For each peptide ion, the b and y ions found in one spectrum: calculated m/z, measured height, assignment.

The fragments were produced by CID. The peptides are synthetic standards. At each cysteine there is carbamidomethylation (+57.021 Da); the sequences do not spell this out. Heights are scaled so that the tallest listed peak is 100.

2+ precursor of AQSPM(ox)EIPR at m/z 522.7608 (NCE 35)
175.119 4 y1
200.103 8 b2
272.172 10 y2
287.135 4 b3
331.171 4 y5 2+
379.697 10 y6 2+
385.256 6 y3
423.213 18 y7 2+
487.242 16 y8 2+
514.298 100 y4
660.266 6 b6
661.334 6 y5
758.387 18 y6
773.350 8 b7
845.419 26 y7

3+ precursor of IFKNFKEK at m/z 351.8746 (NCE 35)
147.113 3 y1
261.160 6 b2
276.155 5 y2
325.687 2 b5 2+
333.184 11 y5 2+
389.255 3 b3
397.232 43 y6 2+
404.250 2 y3
454.255 10 b7 2+
470.766 100 y7 2+
665.362 7 y5

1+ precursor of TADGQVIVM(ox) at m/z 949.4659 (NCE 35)
288.119 2 b3
345.140 1 b4
378.206 8 y3
473.199 10 b5
477.274 17 y4
572.267 56 b6
605.333 3 y5
662.354 6 y6
685.352 85 b7
777.381 14 y7
784.420 100 b8

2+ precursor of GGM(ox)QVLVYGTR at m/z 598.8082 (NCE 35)
175.119 3 y1
262.086 4 b3
276.167 6 y2
333.188 40 y3
390.144 6 b4
468.269 2 y8 2+
489.213 52 b5
496.251 100 y4
541.787 19 y9 2+
570.298 4 y10 2+
595.320 15 y5
602.297 2 b6
701.365 78 b7
708.404 94 y6
807.472 20 y7
864.428 41 b8
921.450 7 b9
935.531 17 y8
1022.498 8 b10

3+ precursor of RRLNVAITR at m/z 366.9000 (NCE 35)
157.108 15 b2 2+
175.119 38 y1
195.129 3 y3 2+
213.650 3 b3 2+
230.648 3 y4 2+
270.672 28 b4 2+
276.167 46 y2
280.182 3 y5 2+
313.210 4 b2
320.206 9 b5 2+
355.725 55 b6 2+
389.251 100 y3
412.267 50 b7 2+
426.294 1 b3
460.288 95 y4
462.791 43 b8 2+
471.796 54 y8 2+
540.336 1 b4
559.356 15 y5
673.399 4 y6
710.442 4 b6
786.483 5 y7

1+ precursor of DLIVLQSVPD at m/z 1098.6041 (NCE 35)
441.271 2 b4
554.355 3 b5
682.413 4 b6
769.445 5 b7
868.514 100 b8
870.493 1 y8
965.567 5 b9
983.577 1 y9

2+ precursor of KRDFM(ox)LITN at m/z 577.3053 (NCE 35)
234.108 38 y2
285.203 4 b2
347.193 4 y3
400.230 14 b3
404.213 18 b6 2+
460.277 3 y4
460.755 63 b7 2+
511.279 69 b8 2+
513.258 4 y8 2+
547.299 8 b4
607.312 3 y5
694.334 12 b5
754.380 7 y6
807.418 16 b6
920.502 100 b7
1021.550 8 b8
1025.508 4 y8

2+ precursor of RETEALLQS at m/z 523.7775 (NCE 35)
234.108 14 y2
347.193 12 y3
350.685 7 b6 2+
407.227 100 b7 2+
460.277 5 y4
471.256 70 b8 2+
516.241 2 b4
587.278 9 b5
700.362 56 b6
813.446 44 b7
941.505 2 b8

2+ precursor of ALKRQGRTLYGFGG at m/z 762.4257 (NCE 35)
280.129 9 y3
337.151 7 y4
405.756 15 b7 2+
435.727 9 y8 2+
456.280 13 b8 2+
469.325 30 b4
500.214 22 y5
512.822 15 b9 2+
528.267 7 y10 2+
594.354 24 b10 2+
597.383 28 b5
606.318 37 y11 2+
613.298 11 y6
622.865 46 b11 2+
654.405 17 b6
670.365 78 y12 2+
696.399 41 b12 2+
714.346 9 y7
724.910 57 b13 2+
726.907 22 y13 2+
810.506 13 b7
870.447 11 y8
911.553 4 b8
927.468 61 y9
1024.637 2 b9
1055.527 100 y10
1211.628 7 y11